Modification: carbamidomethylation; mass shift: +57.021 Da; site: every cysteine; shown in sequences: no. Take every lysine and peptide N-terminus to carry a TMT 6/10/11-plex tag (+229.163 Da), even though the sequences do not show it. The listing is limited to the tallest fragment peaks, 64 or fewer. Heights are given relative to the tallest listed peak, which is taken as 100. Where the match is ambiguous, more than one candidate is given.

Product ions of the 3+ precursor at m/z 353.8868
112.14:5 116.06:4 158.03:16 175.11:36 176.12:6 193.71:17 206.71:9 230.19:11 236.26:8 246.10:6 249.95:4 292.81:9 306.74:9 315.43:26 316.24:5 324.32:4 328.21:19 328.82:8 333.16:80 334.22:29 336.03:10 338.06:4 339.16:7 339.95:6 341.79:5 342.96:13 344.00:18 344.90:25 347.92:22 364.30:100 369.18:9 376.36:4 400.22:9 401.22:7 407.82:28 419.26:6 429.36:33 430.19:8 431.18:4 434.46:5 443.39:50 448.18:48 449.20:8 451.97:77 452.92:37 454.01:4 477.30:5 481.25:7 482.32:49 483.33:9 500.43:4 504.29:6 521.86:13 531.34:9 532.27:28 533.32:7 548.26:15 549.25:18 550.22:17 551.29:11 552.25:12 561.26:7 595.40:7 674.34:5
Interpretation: RLLDSAR (60%); else RIIDSAR (40%)
Peak identities, taking the likeliest candidate: y1 = 175.11; b1²⁺ = 193.71; y2 = 246.10; b3²⁺ = 306.74; y3 = 333.16; precursor-H2O³⁺ = 347.92; b4²⁺ = 364.30; b5²⁺ = 407.82; b6²⁺ = 443.39; y4 = 448.18; y4+i = 449.20; b2-NH3 = 482.32; b2-NH3+i = 483.33; y5 = 561.26; b3-NH3 = 595.40; y6 = 674.34

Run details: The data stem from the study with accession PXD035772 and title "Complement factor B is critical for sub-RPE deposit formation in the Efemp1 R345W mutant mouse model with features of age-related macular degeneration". Species sampled: Mus musculus. Protease for the digest: trypsin. Run on Orbitrap Fusion Lumos, fragmented with CID. The fragment scans are low resolution (about ±0.5 m/z).